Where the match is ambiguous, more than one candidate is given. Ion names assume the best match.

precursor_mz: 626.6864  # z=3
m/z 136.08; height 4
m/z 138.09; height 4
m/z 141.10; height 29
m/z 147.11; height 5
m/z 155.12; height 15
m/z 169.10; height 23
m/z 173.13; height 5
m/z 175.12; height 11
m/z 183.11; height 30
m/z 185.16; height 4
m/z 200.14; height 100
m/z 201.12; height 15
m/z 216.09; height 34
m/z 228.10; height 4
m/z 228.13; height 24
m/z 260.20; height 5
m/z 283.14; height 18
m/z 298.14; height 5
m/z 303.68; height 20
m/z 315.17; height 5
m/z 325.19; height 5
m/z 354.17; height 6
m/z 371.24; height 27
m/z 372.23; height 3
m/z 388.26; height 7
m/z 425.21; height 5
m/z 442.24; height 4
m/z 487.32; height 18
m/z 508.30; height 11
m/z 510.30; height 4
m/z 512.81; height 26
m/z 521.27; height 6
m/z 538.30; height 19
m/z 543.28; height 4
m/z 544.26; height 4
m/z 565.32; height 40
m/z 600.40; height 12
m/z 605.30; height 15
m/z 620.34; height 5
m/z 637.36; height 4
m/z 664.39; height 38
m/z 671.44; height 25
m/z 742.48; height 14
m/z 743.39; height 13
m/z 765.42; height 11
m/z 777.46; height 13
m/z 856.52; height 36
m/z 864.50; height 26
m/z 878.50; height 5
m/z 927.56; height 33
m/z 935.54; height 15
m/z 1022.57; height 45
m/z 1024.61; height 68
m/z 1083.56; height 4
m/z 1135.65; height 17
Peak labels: y1+ +R 175.12; y3+ +PV 371.24; y4+ +H 508.30; y5+ +G 565.32; y6+ +V 664.39; y7+ +I 777.46; y8+ +S 864.50; y9+ +A 935.54; y10+ +S 1022.57; y11+ +I 1135.65; b2+ +AK 200.14; b3+ +D 315.17; b5+ +ID 543.28; b7+ +TV 743.39; b2-NH3+ 183.11; b3-NH3+ 298.14; b11-H2O+ 1083.56; int(TV-CO) 173.13; int(TV) 201.12
Best candidate: AKDIDTVISASIVGHPVR [confident, 99%]
Theoretical neutral mass: 1877.0371 Da; Protein: Probable nitronate monooxygenase (fabK, A0AAX1K2D7); Residues: 213-230; Taxon: Streptococcus mutans
Further peaks fit a co-eluting peptide: NLPANAALVQLK (2+, m/z 626.37): y1+ 147.11; b2+ 228.13; y2+ 260.20; b3+ 325.19; y3+ 388.26; y4+ 487.32; y5+ 600.40; y6+ 671.44; y7+ 742.48; y8+ 856.52; y9+ 927.56; y10+ 1024.61

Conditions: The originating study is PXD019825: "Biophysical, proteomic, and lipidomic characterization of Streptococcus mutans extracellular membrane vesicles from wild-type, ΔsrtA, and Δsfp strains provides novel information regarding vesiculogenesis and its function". The sample material stems from Streptococcus mutans serotype C. Conditions of this sample: material: cytoplasmic membrane; medium: Terleckyj defined medium; genotype: wild type. Protease for the digest: trypsin. Mass spectrometer: Q Exactive HF.